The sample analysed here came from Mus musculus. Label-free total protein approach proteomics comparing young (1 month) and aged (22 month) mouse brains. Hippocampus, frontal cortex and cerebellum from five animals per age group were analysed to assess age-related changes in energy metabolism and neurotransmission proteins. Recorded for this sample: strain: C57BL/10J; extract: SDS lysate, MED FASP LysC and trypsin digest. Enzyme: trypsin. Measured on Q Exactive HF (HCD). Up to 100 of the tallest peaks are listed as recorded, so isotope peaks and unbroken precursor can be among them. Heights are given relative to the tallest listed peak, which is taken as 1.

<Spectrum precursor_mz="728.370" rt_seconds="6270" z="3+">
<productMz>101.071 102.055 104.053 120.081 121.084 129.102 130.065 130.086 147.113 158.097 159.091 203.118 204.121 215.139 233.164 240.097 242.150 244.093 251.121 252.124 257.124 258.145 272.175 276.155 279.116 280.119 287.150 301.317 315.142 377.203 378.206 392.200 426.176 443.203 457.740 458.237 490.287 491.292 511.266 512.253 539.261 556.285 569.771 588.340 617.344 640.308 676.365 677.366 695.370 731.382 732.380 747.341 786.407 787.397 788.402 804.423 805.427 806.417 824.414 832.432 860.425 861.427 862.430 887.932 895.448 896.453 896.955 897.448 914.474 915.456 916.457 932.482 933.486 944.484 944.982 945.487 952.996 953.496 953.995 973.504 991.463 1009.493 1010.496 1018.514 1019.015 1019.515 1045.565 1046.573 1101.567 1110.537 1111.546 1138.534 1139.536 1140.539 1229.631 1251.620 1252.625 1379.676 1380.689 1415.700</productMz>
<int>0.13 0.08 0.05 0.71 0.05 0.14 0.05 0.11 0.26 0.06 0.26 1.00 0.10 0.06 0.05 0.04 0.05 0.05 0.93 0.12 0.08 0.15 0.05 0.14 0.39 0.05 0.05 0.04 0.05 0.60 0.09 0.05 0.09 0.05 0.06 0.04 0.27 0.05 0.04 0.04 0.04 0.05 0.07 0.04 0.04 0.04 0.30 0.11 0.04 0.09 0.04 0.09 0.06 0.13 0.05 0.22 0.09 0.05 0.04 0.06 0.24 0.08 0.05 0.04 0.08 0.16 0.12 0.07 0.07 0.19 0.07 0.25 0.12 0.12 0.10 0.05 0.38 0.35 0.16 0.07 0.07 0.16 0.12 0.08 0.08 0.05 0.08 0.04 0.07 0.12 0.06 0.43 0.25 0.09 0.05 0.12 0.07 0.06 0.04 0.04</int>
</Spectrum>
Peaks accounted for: [(251.12, "a2"), (120.08, "Imm-F"), (377.20, "y3"), (1138.53, "b9"), (279.12, "b2"), (953.00, "y15++"), (953.50, "y15++ isotope"), (676.37, "y5"), (490.29, "y4"), (159.09, "Imm-W"), (147.11, "y1"), (1139.54, "b9 isotope"), (932.48, "y7"), (804.42, "y6"), (915.46, "y7-NH3"), (1009.49, "b8"), (896.45, "y14++"), (954.00, "y15++ 2nd isotope"), (258.15, "y2-H2O"), (276.16, "y2"), (129.10, "y1-H2O"), (101.07, "Imm-Q"), (787.40, "y6-NH3"), (252.12, "a2 isotope"), (896.96, "y14++ isotope"), (1010.50, "b8 isotope"), (944.48, "y15-NH3++"), (1110.54, "a9"), (1251.62, "b10"), (933.49, "y7 isotope"), (130.09, "y1-NH3"), (677.37, "y5 isotope"), (944.98, "y15-NH3++ isotope"), (805.43, "y6 isotope"), (378.21, "y3 isotope"), (1140.54, "b9 2nd isotope"), (1018.51, "y16++"), (895.45, "b7"), (1045.57, "y8"), (102.06, "Imm-E"), (257.12, "QQ internal"), (1019.02, "y16++ isotope"), (916.46, "y7-NH3 isotope"), (569.77, "b9++"), (1252.63, "b10 isotope"), (914.47, "y7-H2O"), (457.74, "y7-H2O++"), (215.14, "IT internal"), (786.41, "y6-H2O"), (1111.55, "a9 isotope"), (1379.68, "b11"), (315.14, "QW internal"), (242.15, "LQ internal"), (244.09, "NE internal"), (443.20, "QQW internal"), (945.49, "y15-NH3++ 2nd isotope"), (392.20, "b3"), (104.05, "Imm-M"), (121.08, "Imm-F isotope"), (491.29, "y4 isotope"), (788.40, "y6-NH3 isotope"), (1019.52, "y16++ 2nd isotope"), (556.29, "LQQW internal"), (287.15, "QW-CO internal"), (280.12, "b2 isotope"), (130.07, "y2-NH3++"), (1046.57, "y8 isotope"), (824.41, "b6"), (695.37, "b5"), (458.24, "y7-H2O++ isotope"), (1380.69, "b11 isotope")]
Rank 1: FMLFREANELQQWITEK
Probability: 99%
Molecular formula: C100H151N25O28S
Share of listed intensity explained: 79%
Cleavages seen: 15 of 16
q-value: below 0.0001
From protein: Spectrin alpha chain, non-erythrocytic 1 (Sptan1, P16546)
Observed mass: 2182.088 Da